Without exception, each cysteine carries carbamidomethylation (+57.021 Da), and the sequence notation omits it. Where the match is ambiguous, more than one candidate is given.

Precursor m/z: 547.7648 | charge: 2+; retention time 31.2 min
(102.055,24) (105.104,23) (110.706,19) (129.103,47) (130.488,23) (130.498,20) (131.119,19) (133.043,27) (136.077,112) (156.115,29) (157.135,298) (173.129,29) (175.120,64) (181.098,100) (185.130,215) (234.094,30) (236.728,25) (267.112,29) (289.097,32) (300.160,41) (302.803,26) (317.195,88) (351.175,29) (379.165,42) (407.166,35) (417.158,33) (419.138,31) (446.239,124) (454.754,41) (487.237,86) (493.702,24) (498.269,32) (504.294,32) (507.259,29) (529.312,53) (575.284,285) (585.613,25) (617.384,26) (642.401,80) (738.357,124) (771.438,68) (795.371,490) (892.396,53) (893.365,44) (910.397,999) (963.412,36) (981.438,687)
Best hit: IADGYEQ[Deamidated]AAR
Reliability: 0.99
Formula: C46H71N13O18
Theoretical neutral mass: 1093.5040 Da
Mass error: +10.1 ppm
Backbone bonds with an ion: 7 of 9
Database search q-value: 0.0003
Neutral mass: 1093.515 Da
Order not shown by the fragments: G4-Y5
Ion assignments: 102.055: E immonium, 136.077: Y immonium, 157.135: a2, 175.120: y1, 185.130: b2, 300.160: b3, 317.195: y3, 446.239: y4, 575.284: y5, 795.371: y7, 892.396: y8-H2O, 893.365: y8-NH3, 910.397: y8, 981.438: y9

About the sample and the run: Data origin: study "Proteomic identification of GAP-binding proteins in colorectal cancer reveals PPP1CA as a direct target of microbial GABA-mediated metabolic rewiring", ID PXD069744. Sample source (organism): Homo sapiens. Digestion: trypsin. MS2 spectra: HCD, acquired on Orbitrap Fusion Lumos.